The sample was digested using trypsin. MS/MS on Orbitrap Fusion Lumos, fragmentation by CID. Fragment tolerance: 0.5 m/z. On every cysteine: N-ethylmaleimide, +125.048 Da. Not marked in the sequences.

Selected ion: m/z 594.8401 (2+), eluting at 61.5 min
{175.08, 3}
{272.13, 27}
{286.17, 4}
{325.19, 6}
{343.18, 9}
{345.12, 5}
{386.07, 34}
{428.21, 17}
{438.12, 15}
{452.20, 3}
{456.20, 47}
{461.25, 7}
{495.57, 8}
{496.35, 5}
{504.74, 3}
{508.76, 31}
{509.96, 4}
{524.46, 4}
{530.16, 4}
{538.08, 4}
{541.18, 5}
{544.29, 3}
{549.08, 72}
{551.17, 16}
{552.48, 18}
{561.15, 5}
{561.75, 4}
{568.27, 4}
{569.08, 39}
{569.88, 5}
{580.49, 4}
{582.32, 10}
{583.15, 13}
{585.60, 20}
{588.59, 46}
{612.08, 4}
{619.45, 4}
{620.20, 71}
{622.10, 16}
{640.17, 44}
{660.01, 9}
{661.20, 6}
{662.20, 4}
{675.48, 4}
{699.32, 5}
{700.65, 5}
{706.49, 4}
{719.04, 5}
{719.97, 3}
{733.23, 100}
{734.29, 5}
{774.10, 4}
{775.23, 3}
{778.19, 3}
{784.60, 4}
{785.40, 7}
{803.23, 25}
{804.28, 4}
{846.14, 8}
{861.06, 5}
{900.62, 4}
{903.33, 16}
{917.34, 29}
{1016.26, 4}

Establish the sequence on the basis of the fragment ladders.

The neutral mass is 1187.666 Da for the 2+ precursor at m/z 594.8401.

y series, C-terminal residue first, counted from water plus a proton (19.018):
y1 175.08: +156.06 = R
y2 272.13: +97.05 = P
y3 386.07: +113.94 = N
y4 549.08: +163.01 = Y
y5 620.20: +71.12 = A
y6 733.23: +113.03 = L/I
y7 846.14: +112.91 = L/I
y8 903.33: +57.19 = G
The gap from the last y ion to the whole peptide (MH+) is 285.34, which corresponds to a gap, perhaps C(+125.05) + G, or E + R, or V + W

b series, N-terminal end first, starting from the mass of a proton (1.007):
b ion 286.17: +285.16 = a gap, perhaps C(+125.05) + G, or E + R, or V + W
b ion 343.18: +57.01 = G
b ion 456.20: +113.02 = L/I
b ion 569.08: +112.88 = L/I
b ion 640.17: +71.09 = A
b ion 803.23: +163.06 = Y
b ion 917.34: +114.11 = N
Mass difference, last b ion to MH+ minus H2O: 253.32 = a gap, perhaps P + R

Putting the steps together: (285.16 Da)GLLAYNPR. This is not a full sequence. L is written for L/I.

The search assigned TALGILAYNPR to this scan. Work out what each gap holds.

The gap of 285.16 is TAL, calculated 285.169.
Peptide mass: 1187.666 Da (calculated).

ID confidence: 99%
Annotated peaks: y6 (733.23), y4 (549.08), y5 (620.20), b5 (456.20), b7 (640.17), b6 (569.08), y3 (386.07), y9++ (508.76), b9 (917.34), y2 (272.13), b8 (803.23), precursor-H2O++ (585.60), a5 (428.21), y8 (903.33), b7-H2O (622.10), b6-H2O (551.17), b5-H2O (438.12), b4 (343.18), y7 (846.14), b8-H2O (785.40), y6 isotope (734.29), a6 (541.18), b3 (286.17), b8 isotope (804.28), y8++ (452.20), y1 (175.08), y10++ (544.29)